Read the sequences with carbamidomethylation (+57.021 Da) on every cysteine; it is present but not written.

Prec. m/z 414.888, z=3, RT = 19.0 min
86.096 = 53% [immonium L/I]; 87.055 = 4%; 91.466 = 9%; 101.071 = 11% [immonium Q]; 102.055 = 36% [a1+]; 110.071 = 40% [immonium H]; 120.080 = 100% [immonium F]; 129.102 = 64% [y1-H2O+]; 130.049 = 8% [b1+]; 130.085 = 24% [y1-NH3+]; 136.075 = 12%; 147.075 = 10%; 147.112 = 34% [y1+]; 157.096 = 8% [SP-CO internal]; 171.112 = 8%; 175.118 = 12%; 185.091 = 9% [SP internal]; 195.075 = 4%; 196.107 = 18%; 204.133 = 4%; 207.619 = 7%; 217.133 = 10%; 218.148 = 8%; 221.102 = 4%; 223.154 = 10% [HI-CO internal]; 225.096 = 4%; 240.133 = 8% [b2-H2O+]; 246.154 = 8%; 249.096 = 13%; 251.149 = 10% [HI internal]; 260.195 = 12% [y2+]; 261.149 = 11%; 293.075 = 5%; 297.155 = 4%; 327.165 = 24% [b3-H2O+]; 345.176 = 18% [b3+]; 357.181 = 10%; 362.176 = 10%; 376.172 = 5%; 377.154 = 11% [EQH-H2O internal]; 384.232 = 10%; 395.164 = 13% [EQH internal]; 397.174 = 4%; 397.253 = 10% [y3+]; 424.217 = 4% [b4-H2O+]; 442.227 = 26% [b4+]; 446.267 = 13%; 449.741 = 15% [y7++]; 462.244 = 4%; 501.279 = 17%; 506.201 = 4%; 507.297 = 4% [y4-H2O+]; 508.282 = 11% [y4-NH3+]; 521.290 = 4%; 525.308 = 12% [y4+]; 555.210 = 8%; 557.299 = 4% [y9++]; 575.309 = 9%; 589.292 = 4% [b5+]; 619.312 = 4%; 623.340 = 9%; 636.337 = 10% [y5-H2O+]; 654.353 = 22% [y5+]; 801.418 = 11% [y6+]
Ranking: {"[+27.9949]-TKSPFEQHIK": "85%", "other": "15%"}
Theoretical neutral mass: 1241.6404 Da; Matched intensity: 70%; Cleavages seen: 8 of 9; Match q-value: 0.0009; Source protein: Protein FAM3C (FAM3C, Q92520); Protein positions: 192-201; Measured neutral mass: 1241.642 Da; Residues whose order the peaks leave open: K2-S3

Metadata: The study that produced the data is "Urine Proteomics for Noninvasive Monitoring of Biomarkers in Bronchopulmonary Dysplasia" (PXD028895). The sample under study is from Homo sapiens. The sample: material: urine; time: within 72 hours of birth; extract: MStern Blotting tryptic digest. Digest: trypsin. For these measurements the instrument was Q Exactive and fragmentation was done by HCD.